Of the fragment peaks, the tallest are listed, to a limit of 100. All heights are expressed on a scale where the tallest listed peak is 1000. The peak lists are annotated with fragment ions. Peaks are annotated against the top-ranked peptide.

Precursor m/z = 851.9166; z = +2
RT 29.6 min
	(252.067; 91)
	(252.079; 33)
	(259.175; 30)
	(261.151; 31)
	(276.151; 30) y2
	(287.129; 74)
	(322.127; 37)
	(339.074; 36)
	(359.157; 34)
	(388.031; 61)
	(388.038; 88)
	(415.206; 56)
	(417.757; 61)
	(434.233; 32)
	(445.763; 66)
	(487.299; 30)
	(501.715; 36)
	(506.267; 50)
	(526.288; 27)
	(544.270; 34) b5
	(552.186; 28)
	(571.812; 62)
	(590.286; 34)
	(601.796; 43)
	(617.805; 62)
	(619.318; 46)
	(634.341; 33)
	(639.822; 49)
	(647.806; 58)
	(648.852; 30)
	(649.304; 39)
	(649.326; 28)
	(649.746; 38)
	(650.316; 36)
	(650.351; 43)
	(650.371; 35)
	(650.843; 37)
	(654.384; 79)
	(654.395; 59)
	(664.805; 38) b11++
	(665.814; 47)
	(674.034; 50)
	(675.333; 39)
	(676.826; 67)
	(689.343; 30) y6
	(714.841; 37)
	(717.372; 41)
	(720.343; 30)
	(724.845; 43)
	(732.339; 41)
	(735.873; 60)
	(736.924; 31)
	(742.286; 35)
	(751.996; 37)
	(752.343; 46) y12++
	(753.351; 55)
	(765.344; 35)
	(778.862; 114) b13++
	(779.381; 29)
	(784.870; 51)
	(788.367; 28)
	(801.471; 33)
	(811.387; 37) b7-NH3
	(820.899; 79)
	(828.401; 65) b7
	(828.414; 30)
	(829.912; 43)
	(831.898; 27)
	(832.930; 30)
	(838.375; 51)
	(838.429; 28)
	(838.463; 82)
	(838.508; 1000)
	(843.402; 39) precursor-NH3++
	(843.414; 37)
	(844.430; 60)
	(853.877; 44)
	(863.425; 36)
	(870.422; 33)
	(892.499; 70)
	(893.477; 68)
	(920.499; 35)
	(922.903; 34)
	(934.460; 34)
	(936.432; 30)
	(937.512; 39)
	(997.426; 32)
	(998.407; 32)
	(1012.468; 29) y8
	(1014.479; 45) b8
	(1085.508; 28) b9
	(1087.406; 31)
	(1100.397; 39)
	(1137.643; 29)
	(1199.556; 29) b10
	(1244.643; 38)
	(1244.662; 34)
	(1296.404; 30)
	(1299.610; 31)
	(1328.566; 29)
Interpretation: KAEQSFHWANEVEK
How sure: high
Next best: none in contention
Modified residues: none
Chemical formula: C76H111N21O24
Monoisotopic mass: 1701.8111 Da
Mass error: +4.4 ppm
Intensity explained: 11%
Bond coverage: 10 of 13
Source protein: Rubrerythrin (NEF87_000310, A0ABY6HKI0)
Observed mass: 1701.819 Da

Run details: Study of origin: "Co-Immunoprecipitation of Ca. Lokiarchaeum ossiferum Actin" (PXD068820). The biological material was derived from Candidatus Lokiarchaeum ossiferum. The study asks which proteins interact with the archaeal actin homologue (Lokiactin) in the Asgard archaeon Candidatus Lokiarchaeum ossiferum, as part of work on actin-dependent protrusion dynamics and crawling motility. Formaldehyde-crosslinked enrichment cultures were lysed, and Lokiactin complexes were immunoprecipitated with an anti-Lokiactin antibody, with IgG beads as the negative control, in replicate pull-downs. The sample: material: formaldehyde-crosslinked cell lysate; treatment: anti-Lokiactin antibody pull-down; extract: immunoprecipitation, on-bead digest. The protein sample was treated with trypsin for digestion. Data were collected on timsTOF HT.